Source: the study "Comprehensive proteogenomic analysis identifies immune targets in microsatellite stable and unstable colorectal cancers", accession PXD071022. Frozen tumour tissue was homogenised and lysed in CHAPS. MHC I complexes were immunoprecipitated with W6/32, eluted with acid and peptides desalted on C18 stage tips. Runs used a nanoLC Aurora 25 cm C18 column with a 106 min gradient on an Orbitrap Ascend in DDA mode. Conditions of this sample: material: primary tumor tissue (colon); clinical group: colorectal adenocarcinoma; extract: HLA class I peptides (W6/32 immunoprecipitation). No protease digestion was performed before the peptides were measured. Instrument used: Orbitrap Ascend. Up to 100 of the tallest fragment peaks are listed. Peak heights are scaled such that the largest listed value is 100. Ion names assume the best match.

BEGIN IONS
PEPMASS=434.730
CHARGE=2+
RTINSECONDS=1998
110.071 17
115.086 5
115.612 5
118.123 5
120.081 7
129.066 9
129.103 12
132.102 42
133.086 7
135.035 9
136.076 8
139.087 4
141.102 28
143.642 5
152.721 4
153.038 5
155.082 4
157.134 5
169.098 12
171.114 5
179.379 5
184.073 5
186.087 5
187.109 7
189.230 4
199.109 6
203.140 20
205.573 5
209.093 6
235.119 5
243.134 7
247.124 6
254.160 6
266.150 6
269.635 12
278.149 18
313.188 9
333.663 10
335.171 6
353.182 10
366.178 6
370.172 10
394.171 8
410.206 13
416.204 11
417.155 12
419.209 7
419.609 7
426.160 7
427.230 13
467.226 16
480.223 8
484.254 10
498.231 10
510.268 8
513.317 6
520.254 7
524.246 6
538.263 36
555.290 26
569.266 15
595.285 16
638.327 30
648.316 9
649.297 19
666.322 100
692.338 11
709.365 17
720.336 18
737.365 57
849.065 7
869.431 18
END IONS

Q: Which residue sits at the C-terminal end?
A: Residue: leucine or isoleucine (L/I).

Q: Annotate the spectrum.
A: 666.322 is b7; 737.365 is b8; 132.102 is y1; 538.263 is b6; 638.327 is a7; 141.102 is a2; 203.140 is y2; 649.297 is b7-NH3; 720.336 is b8-NH3; 709.365 is a8; 595.285 is internal PPSGQQ; 467.226 is internal PPSGQ; 569.266 is internal PSGQQA; 410.206 is b5; 169.098 is b2; 370.172 is internal PSGQ; 498.231 is internal PSGQQ; 353.182 is b4; 648.316 is b7-H2O; 313.188 is y3-H2O; 510.268 is a6; 520.254 is b6-H2O; 335.171 is b4-H2O; 266.150 is b3; 186.087 is internal GQ

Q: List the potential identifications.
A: APPSGQQAL
Est. probability: 95%

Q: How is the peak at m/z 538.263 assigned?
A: m/z 538.263 = b6; the first 6 residues (APPSGQ), charge 1+.